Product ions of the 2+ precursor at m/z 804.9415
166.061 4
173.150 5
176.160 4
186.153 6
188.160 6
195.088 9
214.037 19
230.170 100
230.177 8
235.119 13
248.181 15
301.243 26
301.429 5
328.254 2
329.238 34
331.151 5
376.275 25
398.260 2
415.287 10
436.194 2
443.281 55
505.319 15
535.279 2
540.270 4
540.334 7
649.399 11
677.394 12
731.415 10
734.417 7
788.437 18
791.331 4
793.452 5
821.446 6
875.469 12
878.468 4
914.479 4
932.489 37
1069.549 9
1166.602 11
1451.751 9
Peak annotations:
y1	376.275
y2	505.319
y4	731.415
y5	788.437
y6	875.469
y7	932.489
y8	1069.549
y8++	535.279
y9	1166.602
b1	329.238
b2	443.281
b3	540.334
b4	677.394
b5	734.417
b6	821.446
b7	878.468
y7-H2O	914.479
a1	301.243
a2	415.287
a4	649.399
a6	793.452
internal-HG	195.088
internal-PH	235.119
internal-PHGSG	436.194
whole tag	230.170
Top hit: (+229.16)-VNPHGSGPEEK(+229.16)
Probability correct: 99%
Modified residues: a TMT 6/10/11-plex tag on the N-terminus and a TMT 6/10/11-plex tag on K11
Chemical formula: C64[13C]8H115N17[15N]2O22
Calculated monoisotopic mass: 1607.8673 Da
Mass error: +0.7 ppm
Explained intensity: 82%
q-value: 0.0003
Source protein: Glypican-1 (Gpc1, Q9QZF2)
Species: Mus musculus
Observed mass: 1607.868 Da
Residues the ladder does not order: P8-E9

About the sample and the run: The biological source of the sample is Mus musculus. Conditions of this sample: run type: fraction series; material: hippocampus; time: 12 months of age; extract: RIPA-insoluble fraction (8 M urea, 2% SDS); tmt mix: wild type and N40K transgenic; fraction: 34. enzyme=trypsin. Mass spectrometer Q Exactive HF, fragmentation HCD.